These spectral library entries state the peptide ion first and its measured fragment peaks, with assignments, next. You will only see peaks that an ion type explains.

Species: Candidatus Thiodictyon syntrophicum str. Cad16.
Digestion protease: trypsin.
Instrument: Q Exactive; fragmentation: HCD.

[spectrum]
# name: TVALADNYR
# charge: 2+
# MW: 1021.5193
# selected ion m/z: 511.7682
Ion m/z  Height  Annotation
136.0757  5  Imm-Y
171.1118  3  internal VA
173.1282  100  a2
175.1188  8  y1
201.1233  32  b2
272.1600  17  b3
452.2242  20  y3
567.2556  5  y4
638.2860  27  y5
751.3728  25  y6
822.4095  68  y7
Reliability: 0.99

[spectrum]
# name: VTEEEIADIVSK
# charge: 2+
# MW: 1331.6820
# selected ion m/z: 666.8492
Ion m/z  Height  Annotation
129.1021  6  y1-H2O
147.1125  10  y1
173.1280  75  a2
183.1122  58  b2-H2O
201.1231  52  b2
203.1020  23  internal TE-CO
213.0862  11  internal TE-H2O
231.0967  47  internal TE
234.1441  44  y2
241.0808  23  internal EE-H2O
243.1334  7  internal EI
259.0917  24  internal EE
300.1548  26  internal IAD
312.1551  32  b3-H2O
330.1638  6  b3
333.2126  39  y3
342.1289  7  internal TEE-H2O
360.1386  12  internal TEE
370.1235  25  internal EEE-H2O
388.1346  10  internal EEE
399.2236  7  internal ADIV
429.1975  9  internal EIAD
446.2962  35  y4
459.2076  10  b4
489.1837  9  internal TEEE
561.3240  29  y5
570.2376  8  b5-H2O
588.2482  7  b5
632.3597  100  y6
745.4423  75  y7
754.3572  6  b7-H2O
874.4855  56  y8
1003.5300  73  y9
1132.5706  83  y10
1233.6250  22  y11
Reliability: 0.99

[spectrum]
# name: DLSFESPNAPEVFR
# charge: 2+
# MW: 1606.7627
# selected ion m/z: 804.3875
Ion m/z  Height  Annotation
120.0806  16  Imm-F
175.1185  7  y1
185.0920  2  internal SP
201.1228  32  a2
207.1122  25  internal SF-CO
212.1025  3  internal PN
229.1177  24  b2
235.1069  15  internal SF
249.1227  2  internal FE-CO
277.1176  8  internal FE
283.1397  2  internal PNA
298.1387  32  b3-H2O
316.1491  19  b3
322.1866  9  y2
326.1696  2  internal PEV
346.1386  3  internal SFE-H2O
364.1487  16  internal SFE
421.2547  3  y3
445.2072  9  b4-H2O
451.1783  2  internal SFES
465.2446  3  y8^2
574.2500  3  b5-H2O
630.3207  2  y5-NH3
647.3496  36  y5
718.3866  7  y6
832.4323  7  y7
929.4828  100  y8
1016.5132  70  y9
1127.5474  7  y10-H2O
1145.5538  19  y10
1292.6233  9  y11
1379.6631  8  y12
Reliability: 0.99

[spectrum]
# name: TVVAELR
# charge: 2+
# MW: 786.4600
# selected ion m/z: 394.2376
Ion m/z  Height  Annotation
143.1178  3  internal VA-CO
158.0925  3  y1-NH3
171.1133  2  internal VA
173.1286  100  a2
175.1192  16  y1
201.0878  1  internal AE
201.1234  35  b2
271.1764  8  y2-NH3
288.2029  58  y2
300.1558  3  internal VAE
417.2462  7  y3
488.2824  28  y4
587.3513  95  y5
Reliability: 0.99

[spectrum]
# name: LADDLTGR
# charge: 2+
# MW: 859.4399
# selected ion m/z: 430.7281
Ion m/z  Height  Annotation
141.0657  3  internal TG-H2O
157.1335  44  a2
158.0922  3  y1-NH3
159.0757  3  internal TG
175.1190  16  y1
185.1284  21  b2
232.1402  4  y2
333.1884  12  y3
446.2727  34  y4
561.2985  41  y5
676.3264  100  y6
747.3641  50  y7
Reliability: 0.99